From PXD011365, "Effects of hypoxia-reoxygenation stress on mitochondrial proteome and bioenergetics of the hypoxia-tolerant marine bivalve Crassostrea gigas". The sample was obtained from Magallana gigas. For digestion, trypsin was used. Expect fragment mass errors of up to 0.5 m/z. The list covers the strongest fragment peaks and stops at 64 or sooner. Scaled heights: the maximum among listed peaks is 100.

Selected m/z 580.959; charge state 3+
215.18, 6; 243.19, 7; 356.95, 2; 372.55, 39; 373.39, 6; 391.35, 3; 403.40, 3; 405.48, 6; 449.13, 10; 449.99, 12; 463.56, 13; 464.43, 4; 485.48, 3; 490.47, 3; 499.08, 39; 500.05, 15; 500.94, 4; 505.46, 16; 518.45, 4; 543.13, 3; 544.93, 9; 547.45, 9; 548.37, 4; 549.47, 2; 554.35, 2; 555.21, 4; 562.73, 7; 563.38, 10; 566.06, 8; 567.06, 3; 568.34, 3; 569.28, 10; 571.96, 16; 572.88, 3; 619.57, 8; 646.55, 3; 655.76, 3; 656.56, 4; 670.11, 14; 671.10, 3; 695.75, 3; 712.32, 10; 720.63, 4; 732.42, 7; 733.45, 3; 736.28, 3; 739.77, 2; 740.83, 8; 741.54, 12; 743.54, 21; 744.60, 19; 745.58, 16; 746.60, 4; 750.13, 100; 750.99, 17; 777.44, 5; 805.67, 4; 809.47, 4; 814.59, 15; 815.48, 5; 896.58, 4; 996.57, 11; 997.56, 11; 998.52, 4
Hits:
* LEC[Carbamidomethyl]TLDISPHELWK | near certain
Molecular formula: C78H121N19O24S
Bond coverage: 8 of 13
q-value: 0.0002
Measured neutral mass: 1739.855 Da
Order taken from the database: L5-D6, H10-K14
Peaks accounted for:
| m/z | ion |
|---|---|
| 215.18 | a2 |
| 243.19 | b2 |
| 449.13 | y7++ |
| 505.46 | y8++ |
| 619.57 | y10++ |
| 670.11 | y11++ |
| 712.32 | y5 |
| 732.42 | b6 |
| 733.45 | b6 isotope |
| 750.13 | y12++ |
| 809.47 | y6 |
| 814.59 | y13++ |
| 896.58 | y7 |